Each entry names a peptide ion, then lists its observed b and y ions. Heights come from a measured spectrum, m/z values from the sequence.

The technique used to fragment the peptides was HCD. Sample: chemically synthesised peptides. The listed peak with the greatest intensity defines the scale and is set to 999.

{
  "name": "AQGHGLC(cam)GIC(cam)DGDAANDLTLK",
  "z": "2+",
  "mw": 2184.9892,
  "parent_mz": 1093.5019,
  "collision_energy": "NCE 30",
  "mz": [147.1128,260.1969,361.2445,394.1833,451.2048,474.3286,564.2889,703.3985,724.3195,781.3410,845.4727,894.4250,1017.5211,1292.5787],
  "h": [593,684,910,890,559,733,999,216,470,226,666,679,614,195],
  "label": ["y_1","y_2","y_3","b_4","b_5","y_4","b_6","y_6","b_7","b_8","y_8","b_9","y_10","y_12"]
}

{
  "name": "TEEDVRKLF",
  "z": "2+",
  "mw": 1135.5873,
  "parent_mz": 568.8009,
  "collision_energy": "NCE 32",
  "mz": [166.0863,231.0975,279.1703,331.7210,407.2653,429.7194,453.7558,475.1671,486.2614,518.2771,563.3664,662.4348,730.3366,777.4617,858.4316,906.5043,971.5156,1035.5470],
  "h": [176,540,74,58,32,49,182,79,428,177,121,474,30,339,214,999,33,134],
  "label": ["y_1","b_2","y_2","y_5²⁺","y_3","b_7²⁺","y_7²⁺","b_4","b_8²⁺","y_8²⁺","y_4","y_5","b_6","y_6","b_7","y_7","b_8","y_8"]
}

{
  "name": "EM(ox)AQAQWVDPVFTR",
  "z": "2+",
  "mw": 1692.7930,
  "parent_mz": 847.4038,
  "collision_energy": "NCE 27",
  "mz": [175.1190,276.1666,277.0853,348.1224,423.2350,476.1810,547.2181,619.3562,675.2767,734.3832,833.4516,861.3560,960.4244,1019.5309,1075.4513,1147.5895,1218.6266,1346.6852,1417.7223],
  "h": [31,145,153,88,171,115,141,999,104,633,468,85,96,806,51,468,452,121,150],
  "label": ["y_1","y_2","b_2","b_3","y_3","b_4","b_5","y_5","b_6","y_6","y_7","b_7","b_8","y_8","b_9","y_9","y_10","y_11","y_12"]
}

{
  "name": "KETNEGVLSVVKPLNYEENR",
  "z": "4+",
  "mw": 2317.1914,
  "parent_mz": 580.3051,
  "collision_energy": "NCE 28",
  "mz": [175.1190,258.1448,289.1619,301.6426,330.1534,355.6588,379.6876,418.2045,436.2296,473.2354,479.7456,517.7487,520.9509,547.2471,581.7962,602.2780,631.3304,659.2995,680.8646,710.3104,715.3672,724.3806,758.3679,780.9227,804.9514,871.4520,958.4840,1034.4901,1162.5851],
  "h": [71,19,31,60,77,22,48,77,19,40,41,60,53,98,176,24,326,331,230,49,40,999,607,383,34,83,25,269,25],
  "label": ["y_1","b_2","y_2","b_5²⁺","b_6²⁺","y_5²⁺","b_7²⁺","y_3","b_8²⁺","b_4","b_9²⁺","y_8²⁺","y_13³⁺","y_4","y_9²⁺","b_5","y_10²⁺","b_6","y_11²⁺","y_5","b_19³⁺","y_12²⁺","b_7","y_13²⁺","b_15²⁺","b_8","b_9","y_8","y_9"]
}

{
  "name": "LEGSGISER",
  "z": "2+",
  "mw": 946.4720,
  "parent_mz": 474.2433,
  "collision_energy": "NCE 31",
  "mz": [175.1190,243.1339,300.1554,304.1616,387.1874,391.1936,504.2776,561.2991,648.3311,705.3526,834.3952],
  "h": [109,313,42,20,29,91,28,156,91,999,301],
  "label": ["y_1","b_2","b_3","y_2","b_4","y_3","y_4","y_5","y_6","y_7","y_8"]
}

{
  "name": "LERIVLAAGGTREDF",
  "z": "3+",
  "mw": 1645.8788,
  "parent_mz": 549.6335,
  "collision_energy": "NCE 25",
  "mz": [166.0863,243.1339,256.6632,281.1132,306.1974,334.1559,362.6667,362.7394,391.1774,398.2580,399.2350,426.6960,433.7766,462.2145,462.2873,512.3191,518.7565,541.3218,566.2569,611.3875,619.3724,667.3046,683.8937,724.3260,724.4716,741.4072,781.3475,795.5087,852.3846,866.5458,923.4218,1036.5059],
  "h": [210,5,5,44,64,13,55,92,115,162,12,227,69,51,40,38,12,22,48,280,33,86,53,347,346,191,999,564,386,145,162,16],
  "label": ["y_1","b_2","b_4²⁺","y_2","b_5²⁺","y_5²⁺","y_6²⁺","b_6²⁺","y_7²⁺","b_7²⁺","b_3","y_8²⁺","b_8²⁺","y_9²⁺","b_9²⁺","b_4","y_10²⁺","b_11²⁺","y_4","b_5","b_12²⁺","y_5","b_13²⁺","y_6","b_6","b_14²⁺","y_7","b_7","y_8","b_8","y_9","y_10"]
}

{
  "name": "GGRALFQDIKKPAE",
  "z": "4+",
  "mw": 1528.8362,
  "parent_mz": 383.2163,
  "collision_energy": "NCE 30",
  "mz": [148.0604,219.0975,228.1399,271.1513,316.1503,342.1884,343.2158,400.7292,444.2453,455.2725,464.7585,491.6122,538.2928,572.3402,602.3409,685.4243,800.4512],
  "h": [999,93,161,654,915,706,538,113,799,863,294,214,793,652,149,208,533],
  "label": ["y_1","y_2","b_5²⁺","b_3","y_3","b_4","y_6²⁺","y_7²⁺","y_4","b_5","y_8²⁺","y_13³⁺","y_9²⁺","y_5","b_6","y_6","y_7"]
}

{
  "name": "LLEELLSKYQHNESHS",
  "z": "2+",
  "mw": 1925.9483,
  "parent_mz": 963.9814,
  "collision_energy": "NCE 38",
  "mz": [106.0499,227.1754,243.1088,330.1408,356.2180,459.1834,485.2606,573.2263,598.3447,710.2852,838.3438,1001.4072,1129.5021,1216.5342,1329.6182,1442.7023],
  "h": [28,999,482,162,565,71,688,242,120,492,74,222,149,213,142,55],
  "label": ["y_1","b_2","y_2","y_3","b_3","y_4","b_4","y_5","b_5","y_6","y_7","y_8","y_9","y_10","y_11","y_12"]
}